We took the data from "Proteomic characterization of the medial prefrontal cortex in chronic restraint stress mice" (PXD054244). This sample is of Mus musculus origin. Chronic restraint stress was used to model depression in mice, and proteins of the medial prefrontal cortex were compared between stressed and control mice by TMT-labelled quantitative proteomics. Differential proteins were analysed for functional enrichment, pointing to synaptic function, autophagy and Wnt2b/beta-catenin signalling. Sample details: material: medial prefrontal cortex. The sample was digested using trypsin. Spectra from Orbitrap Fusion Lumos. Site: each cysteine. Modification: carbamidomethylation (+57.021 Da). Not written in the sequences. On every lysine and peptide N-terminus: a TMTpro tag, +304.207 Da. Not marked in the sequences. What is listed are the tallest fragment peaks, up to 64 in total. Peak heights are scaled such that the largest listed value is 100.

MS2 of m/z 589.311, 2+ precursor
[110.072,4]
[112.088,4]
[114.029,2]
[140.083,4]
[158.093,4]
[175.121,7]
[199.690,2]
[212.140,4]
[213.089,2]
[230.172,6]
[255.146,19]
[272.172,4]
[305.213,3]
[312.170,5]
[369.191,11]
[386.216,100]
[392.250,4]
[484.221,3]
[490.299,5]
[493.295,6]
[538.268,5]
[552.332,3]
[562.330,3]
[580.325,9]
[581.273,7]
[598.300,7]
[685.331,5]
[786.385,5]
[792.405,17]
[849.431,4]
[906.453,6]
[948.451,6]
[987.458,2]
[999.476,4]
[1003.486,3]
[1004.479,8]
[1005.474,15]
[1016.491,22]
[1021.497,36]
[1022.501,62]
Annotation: y1 (175.121), y2 (272.172), y4 (386.216), y6 (598.300), y7 (685.331), y8 (786.385), b1 (392.250), b2 (493.295), b3 (580.325), b5 (792.405), b6 (849.431), b7 (906.453), b8 (1003.486), y1-NH3 (158.093), y2-NH3 (255.146), y3-NH3 (312.170), y4-NH3 (369.191), y5-NH3 (484.221), y6-NH3 (581.273), a3 (552.332), internal PD (213.089), immonium R-NH3 (112.088), tag ion (305.213)
Match: STSPDGGPR (0.99)
Formula: C42[13C]7H81N13[15N]2O18
Matched intensity: 55%
Bond coverage: 7 of 8
Source protein: GRB10-interacting GYF protein 1 (Gigyf1, Q99MR1)
Order not fixed by the main ion series: P4-D5